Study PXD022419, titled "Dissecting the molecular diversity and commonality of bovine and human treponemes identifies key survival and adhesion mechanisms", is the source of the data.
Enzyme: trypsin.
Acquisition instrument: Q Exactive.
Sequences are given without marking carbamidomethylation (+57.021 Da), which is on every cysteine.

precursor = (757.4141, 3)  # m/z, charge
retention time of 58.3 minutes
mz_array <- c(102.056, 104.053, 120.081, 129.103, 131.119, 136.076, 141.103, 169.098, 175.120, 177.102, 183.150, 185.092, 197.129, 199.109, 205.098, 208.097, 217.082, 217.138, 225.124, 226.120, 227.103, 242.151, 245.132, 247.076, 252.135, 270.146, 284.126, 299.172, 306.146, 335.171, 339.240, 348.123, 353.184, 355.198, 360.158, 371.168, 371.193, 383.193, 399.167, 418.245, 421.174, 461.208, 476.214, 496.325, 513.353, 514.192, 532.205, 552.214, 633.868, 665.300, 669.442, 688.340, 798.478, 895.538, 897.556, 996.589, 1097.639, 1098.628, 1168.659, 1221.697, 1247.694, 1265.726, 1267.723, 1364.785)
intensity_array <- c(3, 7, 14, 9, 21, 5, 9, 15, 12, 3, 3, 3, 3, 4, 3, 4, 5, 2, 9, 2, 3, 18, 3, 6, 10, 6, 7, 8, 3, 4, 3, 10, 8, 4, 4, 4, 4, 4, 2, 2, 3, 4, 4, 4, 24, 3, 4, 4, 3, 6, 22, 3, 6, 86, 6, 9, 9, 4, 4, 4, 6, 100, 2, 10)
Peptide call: LQGFTDMIVPATTPEGVPIKR [0.99]
Modifications: none
Elemental formula: C102H168N26O30S
Bond coverage: 11 of 20
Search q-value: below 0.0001
Order not shown by the fragments: L1-Q2, F4-I8, P10-A11, G16-V17, P18-K20
Peaks accounted for: 1265.726 -> y12 | 895.538 -> y8 | 513.353 -> y4 | 669.442 -> y6 | 242.151 -> b2 | 169.098 -> internal-PA | 120.081 -> imm F | 175.120 -> y1 | 252.135 -> internal-PAT-18 | 348.123 -> internal-TDM | 1364.785 -> y13 | 225.124 -> b2-17 | 996.589 -> y9 | 141.103 -> internal-PA-28 | 1097.639 -> y10 | 299.172 -> b3 | 104.053 -> imm M | 284.126 -> internal-PEG | 798.478 -> y7 | 270.146 -> internal-PAT | 247.076 -> internal-DM | 217.082 -> internal-TD | 496.325 -> y4-17 | 461.208 -> internal-TDMI | 199.109 -> internal-TP | 360.158 -> internal-DMI | 371.193 -> internal-PATT | 383.193 -> internal-PEGV | 227.103 -> internal-PE | 205.098 -> internal-GF | 197.129 -> internal-VP | 102.056 -> imm E | 339.240 -> internal-PIK | 245.132 -> internal-MI | 306.146 -> internal-GFT | 177.102 -> internal-GF-28 | 421.174 -> internal-GFTD | 217.138 -> internal-MI-28